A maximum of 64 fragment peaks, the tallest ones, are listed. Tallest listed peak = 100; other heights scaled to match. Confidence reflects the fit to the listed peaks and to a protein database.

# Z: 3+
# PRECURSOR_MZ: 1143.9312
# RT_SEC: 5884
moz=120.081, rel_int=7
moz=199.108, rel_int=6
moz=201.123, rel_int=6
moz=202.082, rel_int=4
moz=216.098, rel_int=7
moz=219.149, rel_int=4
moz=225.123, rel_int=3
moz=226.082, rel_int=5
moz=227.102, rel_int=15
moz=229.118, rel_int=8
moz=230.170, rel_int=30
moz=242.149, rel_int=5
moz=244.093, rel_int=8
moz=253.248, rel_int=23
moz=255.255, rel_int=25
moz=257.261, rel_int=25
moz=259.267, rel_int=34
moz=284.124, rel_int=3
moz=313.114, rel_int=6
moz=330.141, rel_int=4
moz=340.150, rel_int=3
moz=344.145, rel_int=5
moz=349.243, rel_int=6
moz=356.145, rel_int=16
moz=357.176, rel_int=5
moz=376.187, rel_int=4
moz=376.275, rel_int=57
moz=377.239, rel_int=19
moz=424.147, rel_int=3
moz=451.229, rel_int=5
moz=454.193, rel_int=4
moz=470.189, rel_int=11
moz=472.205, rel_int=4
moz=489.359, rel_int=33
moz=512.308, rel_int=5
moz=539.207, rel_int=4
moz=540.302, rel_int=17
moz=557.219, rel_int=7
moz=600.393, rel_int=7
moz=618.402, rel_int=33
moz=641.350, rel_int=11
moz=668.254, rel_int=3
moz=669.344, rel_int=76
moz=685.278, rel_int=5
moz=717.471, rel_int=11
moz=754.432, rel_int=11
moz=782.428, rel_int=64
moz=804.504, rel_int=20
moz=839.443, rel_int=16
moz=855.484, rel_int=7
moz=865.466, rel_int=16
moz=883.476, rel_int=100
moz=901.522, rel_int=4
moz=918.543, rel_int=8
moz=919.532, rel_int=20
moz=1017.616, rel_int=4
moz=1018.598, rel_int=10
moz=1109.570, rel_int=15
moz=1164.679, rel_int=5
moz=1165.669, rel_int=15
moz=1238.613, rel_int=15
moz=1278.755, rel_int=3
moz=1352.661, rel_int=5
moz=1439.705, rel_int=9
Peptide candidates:
1. [TMT6plex]-FYEITPEENSQLQDLDIFVN[Deamidated]SVEIK[TMT6plex] (high, 95%)
Source protein: Cupin type-1 domain-containing protein (KIW84_056028, A0A9D4X1R0)
Position in protein: 270-294
Taxon: Pisum sativum
Neutral mass: 3428.772 Da
Order not shown by the fragments: P6-E7, S10-D16
Fragment assignments:
| m/z | ion |
|---|---|
| 120.081 | F immonium |
| 199.108 | int. TP |
| 201.123 | int. DL-CO |
| 202.082 | int. NS |
| 216.098 | int. SQ |
| 226.082 | int. EN-H2O |
| 227.102 | int. PE |
| 229.118 | int. DL |
| 230.170 | tag ion |
| 242.149 | int. QL |
| 244.093 | int. EN |
| 330.141 | int. NSQ |
| 344.145 | int. DLD |
| 349.243 | a1 |
| 356.145 | int. PEE |
| 357.176 | int. LQD |
| 376.187 | int. DIF |
| 376.275 | y1 |
| 377.239 | b1 |
| 470.189 | int. PEEN |
| 472.205 | int. QDLD |
| 489.359 | y2 |
| 512.308 | a2 |
| 540.302 | b2 |
| 557.219 | int. PEENS |
| 600.393 | y3-H2O |
| 618.402 | y3 |
| 641.350 | a3 |
| 669.344 | b3 |
| 685.278 | int. PEENSQ |
| 717.471 | y4 |
| 754.432 | a4 |
| 782.428 | b4 |
| 804.504 | y5 |
| 855.484 | a5 |
| 865.466 | b5-H2O |
| 883.476 | b5 |
| 901.522 | y6-H2O |
| 919.532 | y6 |
| 1018.598 | y7 |
| 1109.570 | b7 |
| 1165.669 | y8 |
| 1238.613 | b8 |
| 1278.755 | y9 |
| 1352.661 | b9 |

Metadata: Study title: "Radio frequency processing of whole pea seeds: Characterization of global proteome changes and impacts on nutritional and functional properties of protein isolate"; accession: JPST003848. Organism: Lathyrus oleraceus subsp. oleraceus. Experimental condition: material: seed protein isolate. The proteins had been digested by trypsin. The mass spectrometer was Q Exactive.